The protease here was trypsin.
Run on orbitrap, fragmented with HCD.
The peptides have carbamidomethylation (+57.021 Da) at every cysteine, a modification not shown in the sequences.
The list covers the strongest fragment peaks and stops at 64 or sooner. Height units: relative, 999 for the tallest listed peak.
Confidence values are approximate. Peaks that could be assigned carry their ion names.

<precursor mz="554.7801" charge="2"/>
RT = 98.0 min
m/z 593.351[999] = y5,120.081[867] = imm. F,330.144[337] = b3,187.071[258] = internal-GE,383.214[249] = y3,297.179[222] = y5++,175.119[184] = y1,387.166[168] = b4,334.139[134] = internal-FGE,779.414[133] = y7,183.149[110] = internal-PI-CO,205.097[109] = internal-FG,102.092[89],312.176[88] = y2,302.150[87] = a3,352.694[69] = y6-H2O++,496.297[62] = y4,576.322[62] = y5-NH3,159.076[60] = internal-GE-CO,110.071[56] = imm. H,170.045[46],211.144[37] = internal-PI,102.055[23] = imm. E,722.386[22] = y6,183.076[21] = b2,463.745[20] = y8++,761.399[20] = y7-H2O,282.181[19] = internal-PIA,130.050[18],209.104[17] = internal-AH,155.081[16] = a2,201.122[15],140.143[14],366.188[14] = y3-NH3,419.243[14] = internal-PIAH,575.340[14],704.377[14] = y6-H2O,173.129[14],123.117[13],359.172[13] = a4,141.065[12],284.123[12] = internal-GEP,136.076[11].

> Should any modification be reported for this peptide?
Yes, the peptide is modified: cyclisation to pyroglutamate on the N-terminus.

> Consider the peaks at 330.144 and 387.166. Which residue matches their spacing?
A residue mass of 57.021, that of glycine (G), matches the observed gap of 57.022.

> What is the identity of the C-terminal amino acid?
Arginine [R].

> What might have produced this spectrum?
[Gln->pyro-Glu]-QAFGEPIAHR
Probability correct: 99%
Alternative assignments: none close